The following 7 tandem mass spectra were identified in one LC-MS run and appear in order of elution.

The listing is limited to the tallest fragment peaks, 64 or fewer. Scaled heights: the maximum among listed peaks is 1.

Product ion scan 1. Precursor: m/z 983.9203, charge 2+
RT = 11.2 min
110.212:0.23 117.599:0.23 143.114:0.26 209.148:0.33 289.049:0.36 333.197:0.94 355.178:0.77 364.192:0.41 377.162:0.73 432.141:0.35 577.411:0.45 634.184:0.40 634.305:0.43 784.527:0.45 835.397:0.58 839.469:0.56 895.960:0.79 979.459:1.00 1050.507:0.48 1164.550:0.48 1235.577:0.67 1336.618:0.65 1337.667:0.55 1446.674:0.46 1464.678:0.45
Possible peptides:
1) SDNDAGATANAGSGSGSGSGAGAK	90%
Mods: none | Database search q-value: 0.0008
Peak identities:
110.212:0.23[unknown] 117.599:0.23[unknown] 143.114:0.26[unknown] 209.148:0.33[unknown] 289.049:0.36[unknown] 333.197:0.94[unknown] 355.178:0.77[unknown] 364.192:0.41[unknown] 377.162:0.73[unknown] 432.141:0.35[b_4] 577.411:0.45[unknown] 634.184:0.40[unknown] 634.305:0.43[y_8] 784.527:0.45[unknown] 835.397:0.58[y_11] 839.469:0.56[unknown] 895.960:0.79[unknown] 979.459:1.00[y_13] 1050.507:0.48[y_14] 1164.550:0.48[y_15] 1235.577:0.67[y_16] 1336.618:0.65[y_17] 1337.667:0.55[unknown] 1446.674:0.46[y_19-H2O] 1464.678:0.45[y_19]

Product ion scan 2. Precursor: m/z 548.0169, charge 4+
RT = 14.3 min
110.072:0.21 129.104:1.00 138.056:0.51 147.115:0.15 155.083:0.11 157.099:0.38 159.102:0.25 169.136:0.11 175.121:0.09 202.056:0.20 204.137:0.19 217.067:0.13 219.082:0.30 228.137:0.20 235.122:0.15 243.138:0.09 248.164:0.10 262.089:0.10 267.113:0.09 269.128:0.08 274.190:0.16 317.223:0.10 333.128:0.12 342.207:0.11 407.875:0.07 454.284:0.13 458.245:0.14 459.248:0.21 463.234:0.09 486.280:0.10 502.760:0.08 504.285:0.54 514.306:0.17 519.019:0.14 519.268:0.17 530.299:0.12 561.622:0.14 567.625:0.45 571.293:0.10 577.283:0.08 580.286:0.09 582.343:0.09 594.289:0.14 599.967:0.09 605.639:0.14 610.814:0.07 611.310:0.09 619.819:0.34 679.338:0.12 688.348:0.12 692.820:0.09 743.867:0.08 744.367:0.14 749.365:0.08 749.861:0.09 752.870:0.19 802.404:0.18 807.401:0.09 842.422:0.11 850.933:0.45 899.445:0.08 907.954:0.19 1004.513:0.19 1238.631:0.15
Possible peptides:
1) GVAM(+15.99)NPVEHPHGGGNHQHIGK	99%
Mods: oxidation on M4 | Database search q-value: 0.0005
Peak identities:
110.072:0.21[immonium H] 129.104:1.00[a_2] 138.056:0.51[unknown] 147.115:0.15[y_1] 155.083:0.11[unknown] 157.099:0.38[b_2] 159.102:0.25[unknown] 169.136:0.11[unknown] 175.121:0.09[unknown] 202.056:0.20[unknown] 204.137:0.19[y_2] 217.067:0.13[unknown] 219.082:0.30[int AM(+15.99)] 228.137:0.20[b_3] 235.122:0.15[int HP] 243.138:0.09[unknown] 248.164:0.10[unknown] 262.089:0.10[int M(+15.99)N] 267.113:0.09[int EH] 269.128:0.08[unknown] 274.190:0.16[unknown] 317.223:0.10[y_3] 333.128:0.12[int AM(+15.99)N] 342.207:0.11[unknown] 407.875:0.07[unknown] 454.284:0.13[y_4] 458.245:0.14[unknown] 459.248:0.21[unknown] 463.234:0.09[int PVEH] 486.280:0.10[unknown] 502.760:0.08[y_10++] 504.285:0.54[unknown] 514.306:0.17[unknown] 519.019:0.14[unknown] 519.268:0.17[unknown] 530.299:0.12[unknown] 561.622:0.14[unknown] 567.625:0.45[y_16+++] 571.293:0.10[y_11++] 577.283:0.08[unknown] 580.286:0.09[unknown] 582.343:0.09[y_5] 594.289:0.14[unknown] 599.967:0.09[unknown] 605.639:0.14[y_17+++] 610.814:0.07[unknown] 611.310:0.09[y_12-NH3++] 619.819:0.34[y_12++] 679.338:0.12[unknown] 688.348:0.12[y_13++] 692.820:0.09[unknown] 743.867:0.08[y_14-H2O++] 744.367:0.14[unknown] 749.365:0.08[unknown] 749.861:0.09[unknown] 752.870:0.19[y_14++] 802.404:0.18[y_15++] 807.401:0.09[unknown] 842.422:0.11[y_16-NH3++] 850.933:0.45[y_16++] 899.445:0.08[y_17-NH3++] 907.954:0.19[y_17++] 1004.513:0.19[y_10] 1238.631:0.15[y_12]

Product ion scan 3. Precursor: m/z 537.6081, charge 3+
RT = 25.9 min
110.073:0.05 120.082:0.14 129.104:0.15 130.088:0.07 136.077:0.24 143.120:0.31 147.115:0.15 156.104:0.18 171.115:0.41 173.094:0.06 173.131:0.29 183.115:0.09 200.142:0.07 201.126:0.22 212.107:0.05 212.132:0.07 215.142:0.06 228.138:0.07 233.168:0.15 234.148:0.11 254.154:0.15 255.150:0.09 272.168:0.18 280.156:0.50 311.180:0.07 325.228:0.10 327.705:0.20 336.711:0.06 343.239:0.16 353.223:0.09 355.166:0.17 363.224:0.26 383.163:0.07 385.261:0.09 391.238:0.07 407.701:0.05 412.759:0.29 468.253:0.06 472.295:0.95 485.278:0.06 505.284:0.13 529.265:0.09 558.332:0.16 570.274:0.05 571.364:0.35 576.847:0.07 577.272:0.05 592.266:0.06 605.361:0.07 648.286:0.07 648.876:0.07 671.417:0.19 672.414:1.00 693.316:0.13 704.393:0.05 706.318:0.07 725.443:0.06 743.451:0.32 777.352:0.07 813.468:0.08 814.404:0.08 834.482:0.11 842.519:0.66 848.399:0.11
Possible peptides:
1) M(+15.99)KETAEAYLNTPVK	90%
Mods: oxidation on M1 | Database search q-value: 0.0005
Peak identities:
110.073:0.05[unknown] 120.082:0.14[unknown] 129.104:0.15[y_1-H2O] 130.088:0.07[y_1-NH3] 136.077:0.24[immonium Y] 143.120:0.31[unknown] 147.115:0.15[y_1] 156.104:0.18[unknown] 171.115:0.41[unknown] 173.094:0.06[unknown] 173.131:0.29[unknown] 183.115:0.09[unknown] 200.142:0.07[unknown] 201.126:0.22[unknown] 212.107:0.05[unknown] 212.132:0.07[unknown] 215.142:0.06[unknown] 228.138:0.07[unknown] 233.168:0.15[unknown] 234.148:0.11[unknown] 254.154:0.15[unknown] 255.150:0.09[unknown] 272.168:0.18[unknown] 280.156:0.50[unknown] 311.180:0.07[unknown] 325.228:0.10[y_3-H2O] 327.705:0.20[unknown] 336.711:0.06[unknown] 343.239:0.16[y_3] 353.223:0.09[unknown] 355.166:0.17[unknown] 363.224:0.26[unknown] 383.163:0.07[unknown] 385.261:0.09[unknown] 391.238:0.07[unknown] 407.701:0.05[unknown] 412.759:0.29[unknown] 468.253:0.06[unknown] 472.295:0.95[unknown] 485.278:0.06[unknown] 505.284:0.13[unknown] 529.265:0.09[unknown] 558.332:0.16[y_5] 570.274:0.05[unknown] 571.364:0.35[unknown] 576.847:0.07[unknown] 577.272:0.05[b_5] 592.266:0.06[unknown] 605.361:0.07[unknown] 648.286:0.07[unknown] 648.876:0.07[unknown] 671.417:0.19[y_6] 672.414:1.00[unknown] 693.316:0.13[unknown] 704.393:0.05[unknown] 706.318:0.07[b_6] 725.443:0.06[unknown] 743.451:0.32[unknown] 777.352:0.07[b_7] 813.468:0.08[unknown] 814.404:0.08[unknown] 834.482:0.11[y_7] 842.519:0.66[unknown] 848.399:0.11[unknown]

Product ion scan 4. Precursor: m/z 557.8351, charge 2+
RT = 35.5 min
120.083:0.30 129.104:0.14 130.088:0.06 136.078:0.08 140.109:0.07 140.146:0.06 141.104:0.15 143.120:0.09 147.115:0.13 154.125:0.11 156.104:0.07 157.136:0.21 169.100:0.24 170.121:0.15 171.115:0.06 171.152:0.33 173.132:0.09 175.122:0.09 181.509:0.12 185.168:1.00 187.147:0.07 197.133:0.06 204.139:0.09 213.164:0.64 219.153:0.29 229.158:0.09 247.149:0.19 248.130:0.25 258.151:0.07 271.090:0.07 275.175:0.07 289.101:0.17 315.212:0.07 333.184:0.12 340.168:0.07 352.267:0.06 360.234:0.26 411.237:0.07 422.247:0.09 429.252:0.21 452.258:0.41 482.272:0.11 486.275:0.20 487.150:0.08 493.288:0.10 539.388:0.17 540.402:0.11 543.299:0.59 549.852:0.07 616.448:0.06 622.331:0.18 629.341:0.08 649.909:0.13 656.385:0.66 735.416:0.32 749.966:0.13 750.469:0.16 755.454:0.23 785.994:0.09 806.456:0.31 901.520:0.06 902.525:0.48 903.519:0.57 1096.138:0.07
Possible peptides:
1) IVFVLGGPGAGK	99%
Mods: none | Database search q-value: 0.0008
Peak identities:
120.083:0.30[immonium F] 129.104:0.14[y_1-H2O] 130.088:0.06[y_1-NH3] 136.078:0.08[unknown] 140.109:0.07[unknown] 140.146:0.06[unknown] 141.104:0.15[unknown] 143.120:0.09[unknown] 147.115:0.13[y_1] 154.125:0.11[unknown] 156.104:0.07[unknown] 157.136:0.21[unknown] 169.100:0.24[unknown] 170.121:0.15[unknown] 171.115:0.06[unknown] 171.152:0.33[unknown] 173.132:0.09[unknown] 175.122:0.09[unknown] 181.509:0.12[unknown] 185.168:1.00[a_2] 187.147:0.07[unknown] 197.133:0.06[unknown] 204.139:0.09[y_2] 213.164:0.64[b_2] 219.153:0.29[unknown] 229.158:0.09[unknown] 247.149:0.19[unknown] 248.130:0.25[unknown] 258.151:0.07[y_3-NH3] 271.090:0.07[unknown] 275.175:0.07[y_3] 289.101:0.17[unknown] 315.212:0.07[unknown] 333.184:0.12[unknown] 340.168:0.07[unknown] 352.267:0.06[unknown] 360.234:0.26[b_3] 411.237:0.07[unknown] 422.247:0.09[unknown] 429.252:0.21[y_5] 452.258:0.41[unknown] 482.272:0.11[unknown] 486.275:0.20[y_6] 487.150:0.08[unknown] 493.288:0.10[unknown] 539.388:0.17[unknown] 540.402:0.11[unknown] 543.299:0.59[y_7] 549.852:0.07[unknown] 616.448:0.06[unknown] 622.331:0.18[unknown] 629.341:0.08[unknown] 649.909:0.13[unknown] 656.385:0.66[y_8] 735.416:0.32[unknown] 749.966:0.13[unknown] 750.469:0.16[unknown] 755.454:0.23[y_9] 785.994:0.09[unknown] 806.456:0.31[unknown] 901.520:0.06[unknown] 902.525:0.48[y_10] 903.519:0.57[unknown] 1096.138:0.07[unknown]

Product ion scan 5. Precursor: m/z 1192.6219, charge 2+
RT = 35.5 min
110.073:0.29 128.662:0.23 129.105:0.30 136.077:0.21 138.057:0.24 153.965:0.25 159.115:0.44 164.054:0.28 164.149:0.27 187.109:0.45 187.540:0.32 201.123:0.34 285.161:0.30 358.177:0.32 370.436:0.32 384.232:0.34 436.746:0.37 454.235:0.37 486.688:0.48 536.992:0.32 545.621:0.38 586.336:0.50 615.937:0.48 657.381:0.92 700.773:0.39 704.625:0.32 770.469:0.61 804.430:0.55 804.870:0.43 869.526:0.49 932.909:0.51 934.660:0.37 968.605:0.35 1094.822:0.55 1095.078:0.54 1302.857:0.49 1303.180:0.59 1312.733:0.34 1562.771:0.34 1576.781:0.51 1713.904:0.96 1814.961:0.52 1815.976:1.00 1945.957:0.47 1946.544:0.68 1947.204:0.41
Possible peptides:
1) SVGNIVTGTDQQTDVVIASGGLPR	90%
Mods: none | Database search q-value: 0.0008
Peak identities:
110.073:0.29[unknown] 128.662:0.23[unknown] 129.105:0.30[unknown] 136.077:0.21[unknown] 138.057:0.24[unknown] 153.965:0.25[unknown] 159.115:0.44[a_2] 164.054:0.28[unknown] 164.149:0.27[unknown] 187.109:0.45[b_2] 187.540:0.32[unknown] 201.123:0.34[unknown] 285.161:0.30[int GNI] 358.177:0.32[b_4] 370.436:0.32[unknown] 384.232:0.34[int VGNI] 436.746:0.37[unknown] 454.235:0.37[b_5-NH3] 486.688:0.48[unknown] 536.992:0.32[unknown] 545.621:0.38[unknown] 586.336:0.50[y_6] 615.937:0.48[unknown] 657.381:0.92[y_7] 700.773:0.39[unknown] 704.625:0.32[unknown] 770.469:0.61[y_8] 804.430:0.55[unknown] 804.870:0.43[unknown] 869.526:0.49[y_9] 932.909:0.51[unknown] 934.660:0.37[unknown] 968.605:0.35[y_10] 1094.822:0.55[unknown] 1095.078:0.54[unknown] 1302.857:0.49[unknown] 1303.180:0.59[unknown] 1312.733:0.34[y_13] 1562.771:0.34[unknown] 1576.781:0.51[unknown] 1713.904:0.96[y_17] 1814.961:0.52[y_18] 1815.976:1.00[y_18 iso1] 1945.957:0.47[unknown] 1946.544:0.68[unknown] 1947.204:0.41[unknown]

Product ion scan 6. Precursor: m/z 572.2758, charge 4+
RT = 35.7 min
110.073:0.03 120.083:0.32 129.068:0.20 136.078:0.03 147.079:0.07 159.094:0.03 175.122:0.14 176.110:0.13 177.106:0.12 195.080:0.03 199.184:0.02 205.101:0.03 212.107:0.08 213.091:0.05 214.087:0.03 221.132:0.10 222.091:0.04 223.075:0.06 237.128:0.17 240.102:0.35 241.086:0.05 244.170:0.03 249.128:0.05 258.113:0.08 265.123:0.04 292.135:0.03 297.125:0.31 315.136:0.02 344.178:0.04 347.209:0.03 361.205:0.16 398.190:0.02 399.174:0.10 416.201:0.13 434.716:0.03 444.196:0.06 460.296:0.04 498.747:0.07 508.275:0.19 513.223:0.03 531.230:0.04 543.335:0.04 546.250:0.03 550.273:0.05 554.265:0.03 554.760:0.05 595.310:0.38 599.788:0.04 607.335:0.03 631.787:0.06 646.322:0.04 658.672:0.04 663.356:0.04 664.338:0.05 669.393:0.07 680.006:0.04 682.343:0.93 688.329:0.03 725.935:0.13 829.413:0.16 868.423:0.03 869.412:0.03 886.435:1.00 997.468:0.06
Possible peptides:
1) FTPDLSHLLSGSDDGHM(+15.99)IATR	90%
Mods: oxidation on M17 | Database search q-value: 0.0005
Peak identities:
110.073:0.03[immonium H] 120.083:0.32[immonium F] 129.068:0.20[unknown] 136.078:0.03[unknown] 147.079:0.07[unknown] 159.094:0.03[unknown] 175.122:0.14[y_1] 176.110:0.13[unknown] 177.106:0.12[unknown] 195.080:0.03[unknown] 199.184:0.02[unknown] 205.101:0.03[unknown] 212.107:0.08[unknown] 213.091:0.05[unknown] 214.087:0.03[unknown] 221.132:0.10[a_2] 222.091:0.04[unknown] 223.075:0.06[unknown] 237.128:0.17[unknown] 240.102:0.35[unknown] 241.086:0.05[unknown] 244.170:0.03[unknown] 249.128:0.05[b_2] 258.113:0.08[unknown] 265.123:0.04[unknown] 292.135:0.03[unknown] 297.125:0.31[unknown] 315.136:0.02[unknown] 344.178:0.04[unknown] 347.209:0.03[y_3] 361.205:0.16[unknown] 398.190:0.02[unknown] 399.174:0.10[unknown] 416.201:0.13[unknown] 434.716:0.03[unknown] 444.196:0.06[unknown] 460.296:0.04[y_4] 498.747:0.07[unknown] 508.275:0.19[unknown] 513.223:0.03[unknown] 531.230:0.04[unknown] 543.335:0.04[y_5-CH4SO] 546.250:0.03[unknown] 550.273:0.05[unknown] 554.265:0.03[unknown] 554.760:0.05[unknown] 595.310:0.38[unknown] 599.788:0.04[y_12-CH4SO++] 607.335:0.03[y_5] 631.787:0.06[y_12++] 646.322:0.04[unknown] 658.672:0.04[unknown] 663.356:0.04[unknown] 664.338:0.05[unknown] 669.393:0.07[unknown] 680.006:0.04[y_19+++] 682.343:0.93[unknown] 688.329:0.03[y_13++] 725.935:0.13[unknown] 829.413:0.16[unknown] 868.423:0.03[unknown] 869.412:0.03[unknown] 886.435:1.00[unknown] 997.468:0.06[unknown]

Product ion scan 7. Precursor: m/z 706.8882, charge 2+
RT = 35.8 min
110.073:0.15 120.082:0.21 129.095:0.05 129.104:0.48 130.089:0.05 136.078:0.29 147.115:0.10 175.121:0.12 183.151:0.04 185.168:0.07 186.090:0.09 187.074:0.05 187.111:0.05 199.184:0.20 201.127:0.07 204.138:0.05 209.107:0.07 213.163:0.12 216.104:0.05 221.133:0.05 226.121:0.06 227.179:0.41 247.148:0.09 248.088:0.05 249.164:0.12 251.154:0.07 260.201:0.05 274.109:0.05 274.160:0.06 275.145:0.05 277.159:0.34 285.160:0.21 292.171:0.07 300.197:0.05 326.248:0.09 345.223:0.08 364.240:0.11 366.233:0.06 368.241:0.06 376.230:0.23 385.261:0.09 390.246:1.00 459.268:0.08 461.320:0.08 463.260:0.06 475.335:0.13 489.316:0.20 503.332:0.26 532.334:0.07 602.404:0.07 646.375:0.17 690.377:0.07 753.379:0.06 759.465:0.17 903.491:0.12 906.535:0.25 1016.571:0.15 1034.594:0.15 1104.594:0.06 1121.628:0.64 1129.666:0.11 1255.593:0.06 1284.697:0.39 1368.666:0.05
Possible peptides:
1) KYSQFINFPIR	99%
Mods: none | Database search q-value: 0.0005
Peak identities:
110.073:0.15[unknown] 120.082:0.21[immonium F] 129.095:0.05[unknown] 129.104:0.48[unknown] 130.089:0.05[unknown] 136.078:0.29[immonium Y] 147.115:0.10[unknown] 175.121:0.12[y_1] 183.151:0.04[unknown] 185.168:0.07[unknown] 186.090:0.09[unknown] 187.074:0.05[unknown] 187.111:0.05[unknown] 199.184:0.20[unknown] 201.127:0.07[unknown] 204.138:0.05[unknown] 209.107:0.07[unknown] 213.163:0.12[unknown] 216.104:0.05[unknown] 221.133:0.05[unknown] 226.121:0.06[unknown] 227.179:0.41[unknown] 247.148:0.09[unknown] 248.088:0.05[unknown] 249.164:0.12[unknown] 251.154:0.07[unknown] 260.201:0.05[unknown] 274.109:0.05[unknown] 274.160:0.06[b_2-H2O] 275.145:0.05[b_2-NH3] 277.159:0.34[unknown] 285.160:0.21[unknown] 292.171:0.07[b_2] 300.197:0.05[unknown] 326.248:0.09[unknown] 345.223:0.08[unknown] 364.240:0.11[unknown] 366.233:0.06[unknown] 368.241:0.06[unknown] 376.230:0.23[unknown] 385.261:0.09[y_3] 390.246:1.00[unknown] 459.268:0.08[unknown] 461.320:0.08[unknown] 463.260:0.06[unknown] 475.335:0.13[unknown] 489.316:0.20[unknown] 503.332:0.26[unknown] 532.334:0.07[y_4] 602.404:0.07[unknown] 646.375:0.17[y_5] 690.377:0.07[unknown] 753.379:0.06[unknown] 759.465:0.17[y_6] 903.491:0.12[unknown] 906.535:0.25[y_7] 1016.571:0.15[unknown] 1034.594:0.15[y_8] 1104.594:0.06[y_9-NH3] 1121.628:0.64[y_9] 1129.666:0.11[unknown] 1255.593:0.06[unknown] 1284.697:0.39[y_10] 1368.666:0.05[unknown]

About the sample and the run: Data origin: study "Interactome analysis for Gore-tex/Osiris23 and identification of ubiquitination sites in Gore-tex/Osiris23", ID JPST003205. Species of origin: Drosophila melanogaster. Conditions of this sample: strain: Schneider 2 (S2) cells; material: cultured cells; medium: Sf-900II serum-free medium. Digestion of the proteins employed trypsin.